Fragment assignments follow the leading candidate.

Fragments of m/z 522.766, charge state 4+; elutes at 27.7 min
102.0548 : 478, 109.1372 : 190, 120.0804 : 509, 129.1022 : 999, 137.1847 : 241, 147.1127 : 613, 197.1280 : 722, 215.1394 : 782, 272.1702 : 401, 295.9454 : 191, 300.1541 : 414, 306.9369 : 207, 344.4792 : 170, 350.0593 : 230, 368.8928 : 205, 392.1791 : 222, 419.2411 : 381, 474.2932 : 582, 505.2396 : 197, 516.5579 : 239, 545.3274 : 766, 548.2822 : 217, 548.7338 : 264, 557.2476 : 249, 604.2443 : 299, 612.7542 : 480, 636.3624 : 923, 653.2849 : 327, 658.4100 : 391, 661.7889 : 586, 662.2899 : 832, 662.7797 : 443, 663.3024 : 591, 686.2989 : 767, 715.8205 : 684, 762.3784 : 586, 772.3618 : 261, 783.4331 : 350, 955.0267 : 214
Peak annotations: 147.1127: y1 +K | 474.2932: y4 +DLV | 545.3274: y5 +A | 658.4100: y6 +L | 505.2396: b4 | 715.8205: b11^2 | 772.3618: b12^2 +L | 129.1022: y1-18 | 300.1541: LAD internal | 102.0548: imm(E) | 120.0804: imm(F)
Potential peptides:
1. KNDFTWKHDEELADLVK	90%
Modified residues: none
Bonds covered: 5 of 16
Protein match: 4-hydroxy-3-methylbut-2-enyl diphosphate reductase (ispH, A0A2A5TA71)
Organism: Eubacterium maltosivorans
Observed mass: 2087.035 Da

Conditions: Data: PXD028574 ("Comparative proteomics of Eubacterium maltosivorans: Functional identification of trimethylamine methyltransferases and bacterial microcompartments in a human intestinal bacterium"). Source species: Eubacterium maltosivorans. The sample: material: cells; medium: basal medium with 2.5 g/L peptone and 2.5 g/L yeast extract; time: late exponential phase. Digestion enzyme: trypsin. Mass spectrometer: Orbitrap Exploris 480. Fragmentation method: HCD.